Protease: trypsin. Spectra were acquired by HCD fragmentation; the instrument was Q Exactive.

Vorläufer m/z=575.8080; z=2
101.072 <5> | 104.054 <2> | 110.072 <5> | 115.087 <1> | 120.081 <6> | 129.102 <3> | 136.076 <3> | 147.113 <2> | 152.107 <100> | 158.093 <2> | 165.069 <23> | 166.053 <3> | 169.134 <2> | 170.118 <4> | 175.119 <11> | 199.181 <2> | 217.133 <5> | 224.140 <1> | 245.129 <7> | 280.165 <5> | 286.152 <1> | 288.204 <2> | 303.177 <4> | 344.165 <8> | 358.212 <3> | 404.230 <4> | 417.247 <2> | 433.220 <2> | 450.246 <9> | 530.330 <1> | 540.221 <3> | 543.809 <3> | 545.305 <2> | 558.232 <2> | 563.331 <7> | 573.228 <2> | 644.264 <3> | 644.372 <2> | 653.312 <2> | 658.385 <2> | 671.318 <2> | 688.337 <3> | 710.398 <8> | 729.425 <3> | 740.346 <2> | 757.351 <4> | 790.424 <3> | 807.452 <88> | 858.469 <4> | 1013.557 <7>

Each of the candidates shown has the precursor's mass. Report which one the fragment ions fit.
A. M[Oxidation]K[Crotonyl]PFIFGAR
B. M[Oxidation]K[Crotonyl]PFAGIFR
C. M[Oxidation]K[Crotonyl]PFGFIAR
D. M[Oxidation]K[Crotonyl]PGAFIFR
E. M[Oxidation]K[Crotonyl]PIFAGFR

Select A (M[Oxidation]K[Crotonyl]PFIFGAR). Compare the matched b and y ions: 8 for A, 6 for B, 6 for C, 5 for D and 6 for E.

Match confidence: confident, 99%
Fragment ions:
104.05 → M immonium
120.08 → F immonium
158.09 → y1-NH3
175.12 → y1
217.13 → PF-CO internal
245.13 → PF internal
280.17 → b2-CH4SO
286.15 → y3-NH3
303.18 → y3
344.17 → b2
358.21 → PFI internal
404.23 → y7^2
433.22 → y4-NH3
450.25 → y4
543.81 → p-CH4SO^2
563.33 → y5
710.40 → y6
790.42 → y7-NH3
807.45 → y7